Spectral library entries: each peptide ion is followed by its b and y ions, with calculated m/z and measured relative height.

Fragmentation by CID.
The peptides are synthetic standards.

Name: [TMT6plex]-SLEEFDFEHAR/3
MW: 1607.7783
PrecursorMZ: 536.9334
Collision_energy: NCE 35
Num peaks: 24
175.119 60 y1
192.111 60 y3(2+)
246.156 120 y2
256.632 20 y4(2+)
317.202 30 b1
330.167 370 y5(2+)
383.215 460 y3
387.680 120 y6(2+)
430.286 170 b2
461.214 260 y7(2+)
512.258 410 y4
525.736 70 y8(2+)
559.329 420 b3
659.326 470 y5
682.322 190 b9(2+)
688.371 999 b4
717.841 120 b10(2+)
774.353 410 y6
835.440 140 b5
921.421 80 y7
950.467 410 b6
1050.464 10 y8
1097.535 40 b7
1226.578 50 b8

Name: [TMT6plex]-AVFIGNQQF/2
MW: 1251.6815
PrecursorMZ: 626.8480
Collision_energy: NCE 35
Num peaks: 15
294.145 194 y2
301.207 83 b1
400.276 555 b2
422.203 83 y3
536.246 388 y4
547.344 666 b3
593.268 527 y5
660.428 999 b4
706.352 388 y6
717.450 139 b5
831.493 305 b6
853.420 333 y7
952.489 55 y8
959.551 582 b7
1087.610 28 b8

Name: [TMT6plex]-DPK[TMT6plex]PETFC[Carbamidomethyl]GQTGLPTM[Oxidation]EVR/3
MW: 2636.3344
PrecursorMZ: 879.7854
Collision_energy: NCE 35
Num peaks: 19
274.187 77 y2
345.197 461 b1
400.258 77 b3(2+)
513.305 307 b5(2+)
563.829 77 b6(2+)
637.363 154 b7(2+)
717.379 230 b8(2+)
745.889 77 b9(2+)
748.366 307 y6
799.508 77 b3
809.919 461 b10(2+)
860.442 307 b11(2+)
861.450 77 y7
888.953 230 b12(2+)
918.471 154 y8
945.495 922 b13(2+)
1019.519 154 y9
1147.578 999 y10
1204.599 154 y11

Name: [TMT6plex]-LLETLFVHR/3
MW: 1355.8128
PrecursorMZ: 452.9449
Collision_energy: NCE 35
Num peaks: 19
156.593 20 y2(2+)
175.119 60 y1
206.127 40 y3(2+)
279.661 310 y4(2+)
312.178 270 y2
336.203 150 y5(2+)
343.254 90 b1
386.727 210 y6(2+)
411.246 539 y3
456.338 40 b2
558.315 999 y4
585.381 270 b3
591.858 120 b8(2+)
671.399 90 y5
686.429 470 b4
772.446 30 y6
799.513 310 b5
946.581 50 b6
1045.650 20 b7

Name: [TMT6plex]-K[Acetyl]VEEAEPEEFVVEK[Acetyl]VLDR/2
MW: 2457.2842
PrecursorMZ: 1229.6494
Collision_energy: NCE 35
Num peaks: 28
400.276 180 b1
499.344 70 b2
502.298 40 y4
628.387 110 b3
672.404 90 y5
730.361 30 b10(2+)
757.429 270 b4
801.446 30 y6
828.466 290 b5
829.430 30 b12(2+)
900.515 130 y7
957.509 999 b6
999.583 80 y8
1054.562 30 b7
1146.652 140 y9
1183.604 40 b8
1275.694 180 y10
1312.647 10 b9
1404.737 20 y11
1459.715 30 b10
1501.790 969 y12
1558.784 80 b11
1630.832 120 y13
1657.852 50 b12
1701.869 120 y14
1786.895 70 b13
1830.912 90 y15
1959.955 130 y16

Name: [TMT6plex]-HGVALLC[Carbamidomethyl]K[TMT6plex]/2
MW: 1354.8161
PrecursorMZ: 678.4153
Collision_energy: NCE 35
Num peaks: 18
367.229 350 b1
376.276 340 y1
381.741 20 y4(2+)
417.259 30 y5(2+)
424.251 240 b2
466.794 10 y6(2+)
495.304 300 y7(2+)
523.319 899 b3
536.306 519 y2
594.356 450 b4
649.390 649 y3
707.440 430 b5
762.474 450 y4
820.524 310 b6
833.512 909 y5
932.580 210 y6
980.555 140 b7
989.602 999 y7

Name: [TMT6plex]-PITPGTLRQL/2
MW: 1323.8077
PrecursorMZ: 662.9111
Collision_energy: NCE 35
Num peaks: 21
260.160 20 y2
327.223 20 b1
344.211 10 y6(2+)
416.262 40 y3
440.307 400 b2
443.261 10 y8(2+)
499.803 20 y9(2+)
529.346 80 y4
533.335 999 b8(2+)
541.355 839 b3
597.364 350 b9(2+)
630.393 410 y5
638.407 20 b4
687.415 50 y6
695.429 70 b5
784.468 859 y7
796.477 210 b6
885.515 410 y8
909.561 200 b7
998.599 130 y9
1065.662 20 b8

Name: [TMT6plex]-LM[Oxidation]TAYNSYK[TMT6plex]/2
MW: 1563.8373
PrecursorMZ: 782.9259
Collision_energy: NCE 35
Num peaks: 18
343.254 649 b1
376.276 719 y1
490.290 280 b2
538.285 30 y7(2+)
539.339 470 y2
591.337 230 b3
611.802 20 y8(2+)
626.371 589 y3
662.374 410 b4
740.414 719 y4
825.438 300 b5
903.477 999 y5
939.481 200 b6
974.514 759 y6
1026.513 210 b7
1075.562 849 y7
1189.576 200 b8
1222.598 549 y8

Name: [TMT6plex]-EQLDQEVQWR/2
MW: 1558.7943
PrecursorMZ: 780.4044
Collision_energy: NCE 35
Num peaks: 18
359.213 120 b1
361.198 30 y2
487.271 180 b2
489.257 40 y3
588.325 280 y4
600.355 110 b3
601.302 20 y9(2+)
715.382 999 b4
717.368 60 y5
843.441 110 b5
845.426 859 y6
960.453 140 y7
972.484 340 b6
1071.552 200 b7
1073.537 110 y8
1199.611 200 b8
1201.596 140 y9
1385.690 50 b9